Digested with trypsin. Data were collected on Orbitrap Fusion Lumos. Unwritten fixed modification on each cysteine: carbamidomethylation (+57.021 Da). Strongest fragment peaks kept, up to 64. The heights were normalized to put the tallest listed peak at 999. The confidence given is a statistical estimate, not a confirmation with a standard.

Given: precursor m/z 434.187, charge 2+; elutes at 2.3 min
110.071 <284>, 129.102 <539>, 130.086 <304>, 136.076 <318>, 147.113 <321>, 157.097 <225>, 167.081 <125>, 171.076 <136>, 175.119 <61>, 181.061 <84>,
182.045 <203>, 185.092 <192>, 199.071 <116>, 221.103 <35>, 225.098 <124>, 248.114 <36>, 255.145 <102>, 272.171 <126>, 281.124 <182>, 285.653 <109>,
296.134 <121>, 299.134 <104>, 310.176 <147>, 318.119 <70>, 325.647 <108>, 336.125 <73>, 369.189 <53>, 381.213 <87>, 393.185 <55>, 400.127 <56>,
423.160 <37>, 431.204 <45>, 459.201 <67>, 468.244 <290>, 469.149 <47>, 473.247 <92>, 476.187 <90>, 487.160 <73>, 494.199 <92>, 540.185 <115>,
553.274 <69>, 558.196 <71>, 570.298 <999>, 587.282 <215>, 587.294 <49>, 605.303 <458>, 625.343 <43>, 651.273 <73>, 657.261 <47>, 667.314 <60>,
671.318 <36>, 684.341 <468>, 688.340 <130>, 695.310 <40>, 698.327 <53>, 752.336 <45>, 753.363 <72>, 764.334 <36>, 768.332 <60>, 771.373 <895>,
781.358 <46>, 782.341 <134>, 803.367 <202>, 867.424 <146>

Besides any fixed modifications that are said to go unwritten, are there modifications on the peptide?
Yes, this peptide carries oxidation on M2.

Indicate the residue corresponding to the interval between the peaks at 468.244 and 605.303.
Taking the difference yields 137.059, in agreement with histidine (H), residue mass 137.059.

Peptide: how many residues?
It contains 7 residues.

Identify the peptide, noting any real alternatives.
DM(ox)HSAYK, 0.99

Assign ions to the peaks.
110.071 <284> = H immonium, 129.102 <539> = y1-18, 130.086 <304> = y1-17, 136.076 <318> = Y immonium, 147.113 <321> = y1, 157.097 <225> = ?, 167.081 <125> = ?, 171.076 <136> = ?, 175.119 <61> = ?, 181.061 <84> = ?,
182.045 <203> = ?, 185.092 <192> = ?, 199.071 <116> = b2-64, 221.103 <35> = ?, 225.098 <124> = ?, 248.114 <36> = ?, 255.145 <102> = ?, 272.171 <126> = ?, 281.124 <182> = ?, 285.653 <109> = ?,
296.134 <121> = int(HSA), 299.134 <104> = ?, 310.176 <147> = y2, 318.119 <70> = ?, 325.647 <108> = ?, 336.125 <73> = ?, 369.189 <53> = ?, 381.213 <87> = y3, 393.185 <55> = ?, 400.127 <56> = b3,
423.160 <37> = b4-64, 431.204 <45> = ?, 459.201 <67> = int(HSAY), 468.244 <290> = y4, 469.149 <47> = b4-18, 473.247 <92> = ?, 476.187 <90> = ?, 487.160 <73> = b4, 494.199 <92> = b5-64, 540.185 <115> = b5-18,
553.274 <69> = ?, 558.196 <71> = b5, 570.298 <999> = ?, 587.282 <215> = ?, 587.294 <49> = y5-18, 605.303 <458> = y5, 625.343 <43> = ?, 651.273 <73> = ?, 657.261 <47> = b6-64, 667.314 <60> = ?,
671.318 <36> = ?, 684.341 <468> = ?, 688.340 <130> = y6-64, 695.310 <40> = ?, 698.327 <53> = ?, 752.336 <45> = y6, 753.363 <72> = ?, 764.334 <36> = ?, 768.332 <60> = ?, 771.373 <895> = ?,
781.358 <46> = ?, 782.341 <134> = ?, 803.367 <202> = ?, 867.424 <146> = ?